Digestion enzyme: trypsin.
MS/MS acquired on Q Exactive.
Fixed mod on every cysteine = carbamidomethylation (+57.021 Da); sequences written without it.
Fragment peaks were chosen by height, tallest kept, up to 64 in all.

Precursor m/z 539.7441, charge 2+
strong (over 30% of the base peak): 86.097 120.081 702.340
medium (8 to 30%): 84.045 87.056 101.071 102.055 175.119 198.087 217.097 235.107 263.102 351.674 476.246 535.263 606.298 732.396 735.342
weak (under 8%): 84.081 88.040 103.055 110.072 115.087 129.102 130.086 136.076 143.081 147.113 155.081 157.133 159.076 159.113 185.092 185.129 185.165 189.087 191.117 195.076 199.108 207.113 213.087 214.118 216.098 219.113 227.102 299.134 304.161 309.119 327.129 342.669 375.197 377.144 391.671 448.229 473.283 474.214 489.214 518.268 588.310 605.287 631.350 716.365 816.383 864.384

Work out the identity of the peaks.
175.119: y1 +R | 304.161: y2 +E | 375.197: y3 +A | 476.246: y4 +T | 605.287: y5 +E | 702.340: y6 +P | 351.674: y6²⁺ | 816.383: y7 +N | 263.102: b2 +FD | 377.144: b3 +N | 342.669: y6-H2O²⁺ | 235.107: a2 | 327.129: internal DNP | 84.045: imm(E-H2O) | 87.056: imm(N) | 88.040: imm(D) | 102.055: imm(E) | 120.081: imm(F)

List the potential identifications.
FDNPETAER (0.99)

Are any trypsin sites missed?
Zero.